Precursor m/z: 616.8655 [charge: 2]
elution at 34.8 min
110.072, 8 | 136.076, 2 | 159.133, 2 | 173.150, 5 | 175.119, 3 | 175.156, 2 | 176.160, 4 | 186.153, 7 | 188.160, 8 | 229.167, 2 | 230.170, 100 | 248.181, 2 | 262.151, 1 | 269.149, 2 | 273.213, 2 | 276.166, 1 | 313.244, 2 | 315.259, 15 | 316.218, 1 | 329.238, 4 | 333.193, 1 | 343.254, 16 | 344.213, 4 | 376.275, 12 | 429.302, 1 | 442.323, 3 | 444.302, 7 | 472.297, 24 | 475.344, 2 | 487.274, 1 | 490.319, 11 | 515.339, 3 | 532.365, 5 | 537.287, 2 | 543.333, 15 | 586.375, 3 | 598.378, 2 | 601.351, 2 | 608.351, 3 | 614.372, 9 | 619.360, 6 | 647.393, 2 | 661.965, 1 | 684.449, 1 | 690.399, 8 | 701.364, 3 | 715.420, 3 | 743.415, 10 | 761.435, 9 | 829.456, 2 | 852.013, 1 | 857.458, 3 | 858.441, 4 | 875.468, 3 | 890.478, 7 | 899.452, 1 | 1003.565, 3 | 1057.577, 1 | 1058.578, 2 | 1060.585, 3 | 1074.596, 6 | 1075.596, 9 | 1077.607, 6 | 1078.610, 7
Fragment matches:
m/z 230.170: tag ion
m/z 315.259: a1
m/z 343.254: b1
m/z 376.275: y1
m/z 444.302: a2
m/z 472.297: b2
m/z 490.319: y2
m/z 515.339: a3
m/z 543.333: b3
m/z 586.375: a4
m/z 601.351: y3-18
m/z 608.351: prec-17^2+
m/z 614.372: b4
m/z 619.360: y3
m/z 690.399: y4
m/z 715.420: a5
m/z 743.415: b5
m/z 761.435: y5
m/z 829.456: a6
m/z 857.458: b6
m/z 890.478: y6
Candidate sequences:
1. (+229.16)-LEAAENK(+229.16) - 99%
Molecular formula: C48[13C]8H95N11[15N]2O17 | Calculated mass: 1231.7178 Da | Bond coverage: 6 of 6 | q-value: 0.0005 | From protein: allantoinase (KIW84_015483, A0A9D5H0T8) | Neutral mass: 1231.716 Da | Order taken from the database: none

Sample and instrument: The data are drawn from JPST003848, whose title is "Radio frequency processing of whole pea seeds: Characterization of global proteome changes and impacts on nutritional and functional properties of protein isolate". Organism: Lathyrus oleraceus subsp. oleraceus. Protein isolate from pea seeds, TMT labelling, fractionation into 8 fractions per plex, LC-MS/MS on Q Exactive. Sample details: material: seed protein isolate. Proteins were digested with trypsin. Mass spectrometer: Q Exactive. Fragmentation method: HCD.